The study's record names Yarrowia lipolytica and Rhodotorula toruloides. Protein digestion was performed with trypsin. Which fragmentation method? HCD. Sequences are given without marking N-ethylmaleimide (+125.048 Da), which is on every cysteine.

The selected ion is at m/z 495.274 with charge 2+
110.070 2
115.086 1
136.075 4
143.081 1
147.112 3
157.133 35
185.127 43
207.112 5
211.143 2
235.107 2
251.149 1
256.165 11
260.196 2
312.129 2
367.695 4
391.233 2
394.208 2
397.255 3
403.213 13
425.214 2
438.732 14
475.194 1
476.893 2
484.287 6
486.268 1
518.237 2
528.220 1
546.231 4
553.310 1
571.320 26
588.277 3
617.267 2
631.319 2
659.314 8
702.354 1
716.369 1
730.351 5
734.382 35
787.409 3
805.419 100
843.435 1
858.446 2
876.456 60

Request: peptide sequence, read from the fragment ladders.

At charge 2+, a precursor m/z of 495.274 gives a neutral mass of 988.533 Da.

y series, C-terminal residue first, counted from water plus a proton (19.018):
y1 147.112: +128.094 = K
y2 260.196: +113.084 = L/I
y3 397.255: +137.059 = H
y4 484.287: +87.032 = S
y5 571.320: +87.033 = S
y6 734.382: +163.062 = Y
y7 805.419: +71.037 = A
y8 876.456: +71.037 = A
Intact peptide (MH+) less the final y ion: 113.08 = L/I

b-ion series, N-terminus onward, starting at 1.007 (a proton):
b2 185.127: +184.120 = perhaps A + L/I (order unknown)
b3 256.165: +71.038 = A
b ion 730.351: +474.186 = an unread stretch
b ion 843.435: +113.084 = L/I
From the last b ion to the whole peptide (MH+ - H2O): 128.10 = K

IAAYSSHLK, calculated mass 988.534 Da, is the peptide that was matched. Caveat: nothing in these steps tells L from I.

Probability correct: 0.99
Fragment annotation: 110.070 (Imm-H); 115.086 (internal AA-CO); 136.075 (Imm-Y); 143.081 (internal AA); 147.112 (y1); 157.133 (a2); 185.127 (b2); 207.112 (internal AY-CO); 235.107 (internal AY); 251.149 (internal HL); 256.165 (b3); 260.196 (y2); 312.129 (internal SSH); 367.695 (y6++); 394.208 (y7-H2O++); 397.255 (y3); 403.213 (y7++); 425.214 (internal SSHL); 438.732 (y8++); 475.194 (internal YSSH); 484.287 (y4); 486.268 (p-H2O++); 553.310 (y5-H2O); 571.320 (y5); 702.354 (a7); 716.369 (y6-H2O); 730.351 (b7); 734.382 (y6); 787.409 (y7-H2O); 805.419 (y7); 843.435 (b8); 858.446 (y8-H2O); 876.456 (y8)